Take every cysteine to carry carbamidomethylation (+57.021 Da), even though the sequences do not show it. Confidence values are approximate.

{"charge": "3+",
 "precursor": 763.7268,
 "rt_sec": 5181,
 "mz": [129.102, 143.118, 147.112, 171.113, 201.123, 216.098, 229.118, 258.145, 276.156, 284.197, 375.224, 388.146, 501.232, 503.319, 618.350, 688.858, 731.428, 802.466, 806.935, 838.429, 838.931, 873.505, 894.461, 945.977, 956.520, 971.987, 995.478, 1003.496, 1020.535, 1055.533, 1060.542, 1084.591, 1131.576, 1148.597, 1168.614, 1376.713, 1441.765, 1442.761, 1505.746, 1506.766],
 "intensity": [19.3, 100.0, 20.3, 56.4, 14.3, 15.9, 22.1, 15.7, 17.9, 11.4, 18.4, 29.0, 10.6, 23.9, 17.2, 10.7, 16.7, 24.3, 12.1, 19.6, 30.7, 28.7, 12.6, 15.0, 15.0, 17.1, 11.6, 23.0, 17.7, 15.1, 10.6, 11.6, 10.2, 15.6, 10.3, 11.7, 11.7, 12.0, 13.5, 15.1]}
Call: GLIDSQGIEDLQM(+15.99)AALDKVEK, 99%
Mods: oxidation on M13 | Intensity explained: 79% | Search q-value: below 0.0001 | Precursor neutral mass: 2288.159 Da
Annotation:
- a2, 143.118
- b2, 171.113
- y15++ iso1, 838.931
- internal-DSQG, 388.146
- y8, 873.505
- y7, 802.466
- y4, 503.319
- y18++, 1003.496
- internal-ID, 229.118
- y1, 147.112
- y15++, 838.429
- y1-H2O, 129.102
- y3, 375.224
- y2, 276.156
- y9, 1020.535
- y5, 618.350
- y6, 731.428
- internal-SQ, 216.098
- y2-H2O, 258.145
- y10, 1148.597
- y17++, 945.977
- internal-ID-CO, 201.123
- y13, 1505.746
- y12, 1376.713
- b3, 284.197
- y12++, 688.858
- y10-NH3, 1131.576

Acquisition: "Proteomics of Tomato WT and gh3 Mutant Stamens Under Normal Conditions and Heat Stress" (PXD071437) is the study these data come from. Taxon: Solanum lycopersicum. Experimental condition: strain: Micro-Tom; material: stamens from 10 mm floral buds. Digestion protease: trypsin. MS instrument: Q Exactive.